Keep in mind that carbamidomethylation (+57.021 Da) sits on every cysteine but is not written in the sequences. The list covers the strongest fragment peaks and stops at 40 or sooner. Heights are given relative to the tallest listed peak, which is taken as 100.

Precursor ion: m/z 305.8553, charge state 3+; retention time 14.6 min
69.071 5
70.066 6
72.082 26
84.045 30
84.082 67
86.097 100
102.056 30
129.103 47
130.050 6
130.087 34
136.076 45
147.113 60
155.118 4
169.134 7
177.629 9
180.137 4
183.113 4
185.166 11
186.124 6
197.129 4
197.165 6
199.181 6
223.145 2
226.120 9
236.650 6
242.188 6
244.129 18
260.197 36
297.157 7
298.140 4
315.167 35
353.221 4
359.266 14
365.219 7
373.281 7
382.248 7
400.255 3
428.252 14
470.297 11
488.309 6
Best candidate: KDALEVIK - confident, 99%
PTMs: none
Elemental formula: C41H74N10O13
Monoisotopic mass: 914.5437 Da
Precursor error: +0.4 ppm
Intensity explained: 79%
Backbone bonds with an ion: 6 of 7
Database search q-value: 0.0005
Neutral mass: 914.544 Da
Residues the ladder does not order: K1-D2
Ions assigned: 72.082: imm. V; 84.045: imm. E-H2O; 84.082: imm. K-NH3; 86.097: imm. L/I; 102.056: imm. E; 129.103: y1-H2O; 130.087: y1-NH3; 147.113: y1; 180.137: y3++; 226.120: b2-H2O; 242.188: y2-H2O; 244.129: b2; 260.197: y2; 297.157: b3-H2O; 298.140: b3-NH3; 315.167: b3; 359.266: y3; 400.255: a4; 428.252: b4; 470.297: y4-H2O; 488.309: y4

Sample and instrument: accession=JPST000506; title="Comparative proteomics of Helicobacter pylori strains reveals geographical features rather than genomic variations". The digestion used trypsin.